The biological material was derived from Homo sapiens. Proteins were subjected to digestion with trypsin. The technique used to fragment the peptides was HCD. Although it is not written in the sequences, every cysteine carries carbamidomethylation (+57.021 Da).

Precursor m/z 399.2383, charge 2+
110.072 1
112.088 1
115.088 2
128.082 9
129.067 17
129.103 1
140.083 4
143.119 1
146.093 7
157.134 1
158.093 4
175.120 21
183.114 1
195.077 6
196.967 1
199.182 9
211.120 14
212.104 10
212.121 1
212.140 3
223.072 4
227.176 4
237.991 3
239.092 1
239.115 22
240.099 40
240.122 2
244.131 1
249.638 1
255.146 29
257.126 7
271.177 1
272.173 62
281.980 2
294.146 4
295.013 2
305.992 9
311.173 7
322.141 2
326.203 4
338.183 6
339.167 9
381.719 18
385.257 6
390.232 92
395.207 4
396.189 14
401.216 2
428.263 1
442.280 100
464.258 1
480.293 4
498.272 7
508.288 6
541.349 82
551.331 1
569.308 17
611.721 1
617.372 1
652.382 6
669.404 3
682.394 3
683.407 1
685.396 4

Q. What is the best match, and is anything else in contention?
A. QQVGIPR
Match probability: 99%
Could also be: none found

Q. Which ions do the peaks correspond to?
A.
ion	m/z
y4	442.28
precursor-H2O^2	390.23
y5	541.35
y2	272.17
b2-NH3	240.10
y2-NH3	255.15
b2-H2O	239.12
y1	175.12
b4-NH3	396.19
b3-NH3	339.17
b2	257.13
y3	385.26
y6-NH3	652.38
b3-H2O	338.18
b5-H2O	508.29
y1-NH3	158.09
b4-H2O	395.21
y6	669.40
R-NH3 immonium	112.09
y5^2	271.18

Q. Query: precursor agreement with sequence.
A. Theoretical m/z 399.2350; mass error +8.2 ppm.

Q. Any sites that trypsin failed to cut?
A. No missed sites.

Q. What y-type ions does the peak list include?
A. y1, y2, y3, y4, y5 and y6.